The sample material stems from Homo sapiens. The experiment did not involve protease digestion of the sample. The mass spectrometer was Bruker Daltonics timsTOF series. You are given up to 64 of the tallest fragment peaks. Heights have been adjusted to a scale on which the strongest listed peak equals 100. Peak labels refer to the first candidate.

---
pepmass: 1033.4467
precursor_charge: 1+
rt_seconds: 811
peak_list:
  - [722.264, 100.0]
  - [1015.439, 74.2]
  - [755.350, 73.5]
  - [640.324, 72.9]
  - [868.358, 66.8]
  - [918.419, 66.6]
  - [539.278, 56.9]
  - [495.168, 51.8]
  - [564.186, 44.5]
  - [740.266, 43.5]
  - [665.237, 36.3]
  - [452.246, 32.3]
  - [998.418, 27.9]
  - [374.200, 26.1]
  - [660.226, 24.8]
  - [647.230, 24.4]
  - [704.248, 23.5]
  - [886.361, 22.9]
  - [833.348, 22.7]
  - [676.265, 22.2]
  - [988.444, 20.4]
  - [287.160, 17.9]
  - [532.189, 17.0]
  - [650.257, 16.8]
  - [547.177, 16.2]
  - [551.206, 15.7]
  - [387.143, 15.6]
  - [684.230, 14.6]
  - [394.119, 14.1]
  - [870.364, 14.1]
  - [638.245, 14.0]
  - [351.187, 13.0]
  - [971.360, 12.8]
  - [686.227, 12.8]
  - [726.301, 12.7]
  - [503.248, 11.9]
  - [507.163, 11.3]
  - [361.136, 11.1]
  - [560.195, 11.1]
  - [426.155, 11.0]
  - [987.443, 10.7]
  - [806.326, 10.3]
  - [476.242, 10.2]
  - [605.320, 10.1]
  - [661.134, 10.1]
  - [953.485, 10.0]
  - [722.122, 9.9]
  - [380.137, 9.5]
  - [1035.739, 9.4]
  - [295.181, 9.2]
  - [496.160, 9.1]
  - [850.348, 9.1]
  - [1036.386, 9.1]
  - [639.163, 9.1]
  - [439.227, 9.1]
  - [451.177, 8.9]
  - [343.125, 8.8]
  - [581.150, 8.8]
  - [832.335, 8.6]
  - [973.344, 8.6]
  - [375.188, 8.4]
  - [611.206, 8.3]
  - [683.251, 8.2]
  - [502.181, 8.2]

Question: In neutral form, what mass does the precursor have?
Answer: Using (m/z − 1.00728) × 1, the mass is 1032.439 Da.

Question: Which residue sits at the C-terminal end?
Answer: F (phenylalanine).

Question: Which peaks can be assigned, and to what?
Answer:
452.246: y4
539.278: y5 +S
640.324: y6 +T
755.350: y7 +D
918.419: y8 +Y
394.119: b3 +DYD
495.168: b4 +T
683.251: b6 +ST
740.266: b7 +G
868.358: b8 +K
564.186: b5-H2O
665.237: b6-H2O
850.348: b8-H2O
374.200: internal STGK
380.137: internal YDT

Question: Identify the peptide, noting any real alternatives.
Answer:
1. DYDTSTGKF: firm

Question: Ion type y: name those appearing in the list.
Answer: y4, y5, y6, y7 and y8.

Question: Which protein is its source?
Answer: Complement C1q subcomponent subunit C (C1QC, P02747), residues 150 to 158.

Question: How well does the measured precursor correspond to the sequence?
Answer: Theory gives m/z 1033.4473; the error is then -0.6 ppm.